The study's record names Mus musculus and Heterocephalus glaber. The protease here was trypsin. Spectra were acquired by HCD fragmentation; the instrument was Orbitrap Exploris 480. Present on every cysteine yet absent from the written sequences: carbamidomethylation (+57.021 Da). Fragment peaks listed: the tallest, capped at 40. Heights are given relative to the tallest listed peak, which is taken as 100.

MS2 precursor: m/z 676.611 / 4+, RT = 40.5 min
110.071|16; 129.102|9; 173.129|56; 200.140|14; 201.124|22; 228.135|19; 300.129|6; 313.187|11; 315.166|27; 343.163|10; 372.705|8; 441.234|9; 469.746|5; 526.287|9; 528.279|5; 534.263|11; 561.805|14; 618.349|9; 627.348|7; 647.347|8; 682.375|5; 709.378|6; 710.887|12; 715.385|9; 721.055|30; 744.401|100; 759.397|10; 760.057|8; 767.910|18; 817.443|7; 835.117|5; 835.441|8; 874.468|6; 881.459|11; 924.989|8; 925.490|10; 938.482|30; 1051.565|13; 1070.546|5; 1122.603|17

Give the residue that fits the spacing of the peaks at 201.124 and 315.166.
Peak-to-peak difference 114.042; matches asparagine (N), residue mass 114.043.

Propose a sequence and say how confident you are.
#1 SLNLDPSKTNVNGGAIALGHPLGGSGTR	99%

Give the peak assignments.
110.071 Imm-H, 173.129 a2, 200.140 internal-LN-CO, 201.124 b2, 228.135 internal-LN, 300.129 internal-NGGA, 313.187 internal-PSK, 315.166 b3, 343.163 internal-NLD, 372.705 y8^2, 441.234 y9^2, 469.746 y10^2, 526.287 y11^2, 528.279 internal-PSKTN, 534.263 y6, 561.805 y12^2, 618.349 y13^2, 627.348 internal-PSKTNV, 647.347 y7, 682.375 y15^2, 710.887 y16^2, 721.055 y23^3, 744.401 y8, 759.397 y24^3, 767.910 y17^2, 817.443 y18^2, 874.468 y19^2, 881.459 y9, 924.989 y20^2, 925.490 y20^2 iso1, 938.482 y10, 1051.565 y11, 1070.546 b10, 1122.603 y12

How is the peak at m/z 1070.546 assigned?
What appears at m/z 1070.546 is b10, namely the first 10 residues (SLNLDPSKTN), charge 1+.